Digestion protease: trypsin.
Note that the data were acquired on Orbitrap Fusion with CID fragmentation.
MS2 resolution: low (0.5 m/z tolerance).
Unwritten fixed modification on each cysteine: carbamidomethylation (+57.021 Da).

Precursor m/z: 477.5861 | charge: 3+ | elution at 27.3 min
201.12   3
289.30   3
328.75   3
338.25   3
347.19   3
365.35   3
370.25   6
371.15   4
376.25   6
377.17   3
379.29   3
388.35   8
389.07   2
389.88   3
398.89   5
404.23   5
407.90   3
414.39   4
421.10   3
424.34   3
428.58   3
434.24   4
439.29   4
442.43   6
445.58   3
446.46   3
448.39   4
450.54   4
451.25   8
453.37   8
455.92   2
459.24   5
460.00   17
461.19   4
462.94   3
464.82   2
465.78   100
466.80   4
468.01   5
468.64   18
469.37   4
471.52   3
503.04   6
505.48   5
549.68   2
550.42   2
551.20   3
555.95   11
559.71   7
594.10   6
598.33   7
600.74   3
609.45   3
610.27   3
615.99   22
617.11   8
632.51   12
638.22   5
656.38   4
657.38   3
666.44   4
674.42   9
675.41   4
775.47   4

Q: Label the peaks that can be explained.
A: 503.04: y5, 674.42: y7 +GN, 675.41: y7 M+1

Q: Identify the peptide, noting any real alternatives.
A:
1) ELRDAATGNVDAAK [very strong, 99%]

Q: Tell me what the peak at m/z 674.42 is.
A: m/z 674.42 represents y7, namely the last 7 residues (GNVDAAK), charge 1+.

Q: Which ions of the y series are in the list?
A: y5 and y7.

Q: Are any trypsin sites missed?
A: Missed sites: 1, after R3.